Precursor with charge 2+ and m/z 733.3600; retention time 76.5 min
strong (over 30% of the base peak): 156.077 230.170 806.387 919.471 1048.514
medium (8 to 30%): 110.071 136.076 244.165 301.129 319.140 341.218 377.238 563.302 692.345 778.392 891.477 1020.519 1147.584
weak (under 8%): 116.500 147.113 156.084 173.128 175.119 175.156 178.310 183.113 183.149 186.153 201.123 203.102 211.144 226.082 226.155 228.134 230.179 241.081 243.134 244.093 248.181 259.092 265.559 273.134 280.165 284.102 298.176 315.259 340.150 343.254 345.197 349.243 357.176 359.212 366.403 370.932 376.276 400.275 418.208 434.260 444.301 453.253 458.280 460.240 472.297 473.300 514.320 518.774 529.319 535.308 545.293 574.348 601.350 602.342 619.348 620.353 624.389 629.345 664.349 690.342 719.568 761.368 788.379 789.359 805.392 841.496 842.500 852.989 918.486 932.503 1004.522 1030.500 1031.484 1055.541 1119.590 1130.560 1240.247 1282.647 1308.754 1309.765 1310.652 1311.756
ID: [TMT6plex]-FGEENIEVYH (prob. 0.99)
Mods: a TMT 6/10/11-plex tag on the N-terminus; Calculated mass: 1464.7088 Da; Backbone bonds with an ion: 9 of 9; Source protein: Thioredoxin reductase 1, cytoplasmic (Txnrd1, Q9JMH6); Position in protein: 508-517; Organism: Mus musculus; Neutral mass: 1464.705 Da; Order taken from the database: none
Interpreted peaks: imm. H (110.071) | imm. Y (136.076) | y1 (156.077) | internal EN-18 (226.082) | internal NI (228.134) | tag ion (230.170) | internal EE-18 (241.081) | internal IE (243.134) | internal EN (244.093) | internal EE (259.092) | y2-18 (301.129) | y2 (319.140) | a1 (349.243) | internal ENI (357.176) | b1 (377.238) | y3 (418.208) | b2 (434.260) | a3 (535.308) | b3-18 (545.293) | b3 (563.302) | a4 (664.349) | b4 (692.345) | a5 (778.392) | b5-18 (788.379) | b5-17 (789.359) | b5 (806.387) | a6 (891.477) | b6 (919.471) | a7 (1020.519) | b7-18 (1030.500) | b7-17 (1031.484) | b7 (1048.514) | a8 (1119.590) | b8-17 (1130.560) | b8 (1147.584) | a9 (1282.647) | b9 (1310.652)

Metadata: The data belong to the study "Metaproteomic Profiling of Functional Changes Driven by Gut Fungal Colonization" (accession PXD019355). The sample derives from Mus musculus. Gnotobiotic mice were colonized with a bacterial consortium, a fungal consortium, both, or kept germ-free to study how gut fungi change the host proteome. Jejunal tissue was analysed with TMT 6-plex labelling, with several samples mixed in each run. The sample: material: jejunal tissue. Protein cleavage by trypsin. The instrument was Orbitrap Fusion Lumos, and the fragmentation method was HCD.